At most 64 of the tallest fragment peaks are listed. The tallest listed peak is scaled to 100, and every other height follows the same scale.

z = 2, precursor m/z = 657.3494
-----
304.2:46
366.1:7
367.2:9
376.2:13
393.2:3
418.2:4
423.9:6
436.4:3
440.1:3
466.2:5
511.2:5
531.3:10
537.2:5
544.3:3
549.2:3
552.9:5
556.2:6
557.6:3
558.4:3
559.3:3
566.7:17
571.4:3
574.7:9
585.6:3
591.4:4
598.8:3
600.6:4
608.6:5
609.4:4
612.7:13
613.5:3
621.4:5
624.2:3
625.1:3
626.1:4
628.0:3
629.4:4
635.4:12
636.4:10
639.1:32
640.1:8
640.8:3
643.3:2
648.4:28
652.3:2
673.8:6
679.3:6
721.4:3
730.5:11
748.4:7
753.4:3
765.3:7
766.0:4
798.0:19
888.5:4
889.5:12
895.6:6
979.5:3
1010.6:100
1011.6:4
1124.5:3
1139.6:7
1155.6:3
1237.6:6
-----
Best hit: [+229.1629]-YLEIFDER
How sure: firm, 99%
Also possible: none close
Chemical formula: C58[13C]4H93N12[15N]O18
Calculated monoisotopic mass: 1312.6866 Da
Mass error: -1.8 ppm
Bonds covered: 6 of 7
Protein: Toll-interacting protein (Tollip, A2RUW1)
Taxon: Rattus norvegicus
Explained peaks:
| m/z | ion |
|---|---|
| 304.2 | y2+ |
| 393.2 | b1+ |
| 549.2 | y4-NH3+ |
| 635.4 | b3+ |
| 648.4 | p-H2O++ |
| 679.3 | y5+ |
| 730.5 | b4-H2O+ |
| 748.4 | b4+ |
| 895.6 | b5+ |
| 1010.6 | b6+ |
| 1011.6 | b6+ 13C |
| 1139.6 | b7+ |

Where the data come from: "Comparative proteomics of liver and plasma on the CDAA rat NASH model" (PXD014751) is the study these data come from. The sample analysed here came from Rattus norvegicus. Sample conditions: strain: Han Wistar (RjHan:WI); time: 12 weeks on diet; diet: CDAA and CSAA animals mixed in one TMT plex. For digestion, trypsin was used. Acquisition details: instrument Orbitrap Fusion Lumos, fragmentation CID. Fragment tolerance: 0.5 m/z.